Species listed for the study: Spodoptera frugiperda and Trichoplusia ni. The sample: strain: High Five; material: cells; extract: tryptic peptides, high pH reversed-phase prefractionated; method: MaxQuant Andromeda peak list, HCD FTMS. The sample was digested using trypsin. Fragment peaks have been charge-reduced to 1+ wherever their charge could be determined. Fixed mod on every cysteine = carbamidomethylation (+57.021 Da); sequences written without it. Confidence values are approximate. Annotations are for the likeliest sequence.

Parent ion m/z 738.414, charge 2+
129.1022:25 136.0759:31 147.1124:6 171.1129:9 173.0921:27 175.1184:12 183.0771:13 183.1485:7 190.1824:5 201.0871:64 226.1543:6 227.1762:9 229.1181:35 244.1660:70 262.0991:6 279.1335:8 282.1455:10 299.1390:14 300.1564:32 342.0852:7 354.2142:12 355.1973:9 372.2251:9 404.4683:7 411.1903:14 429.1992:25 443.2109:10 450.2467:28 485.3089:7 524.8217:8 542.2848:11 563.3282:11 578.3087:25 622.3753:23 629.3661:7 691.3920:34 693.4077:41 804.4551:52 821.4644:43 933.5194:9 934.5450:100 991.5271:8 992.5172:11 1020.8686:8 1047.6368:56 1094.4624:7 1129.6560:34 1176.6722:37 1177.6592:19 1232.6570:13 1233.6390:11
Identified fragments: 147.1124 y1 | 244.1660 y2 | 372.2251 y3 | 485.3089 y4 | 622.3753 y5 | 693.4077 y6 | 821.4644 y7 | 934.5450 y8 | 1047.6368 y9 | 1176.6722 y10 | 201.0871 b2 | 300.1564 b3 | 429.1992 b4 | 542.2848 b5 | 991.5271 b9 | 1232.6570 b11 | 129.1022 y1-H2O | 226.1543 y2-H2O | 354.2142 y3-H2O | 355.1973 y3-NH3 | 629.3661 y11-H2O²⁺ | 183.0771 b2-H2O | 282.1455 b3-H2O | 411.1903 b4-H2O | 173.0921 a2 | 171.1129 internal-AV | 227.1762 internal-LL | 229.1181 internal-VE | 450.2467 internal-LQAH
Proposed sequence: EAVELLQAHLQPK
Confidence: 99%
Monoisotopic mass: 1474.8144 Da | Bonds covered: 11 of 12 | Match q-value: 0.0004 | Measured neutral mass: 1474.813 Da | Order not shown by the fragments: E1-A2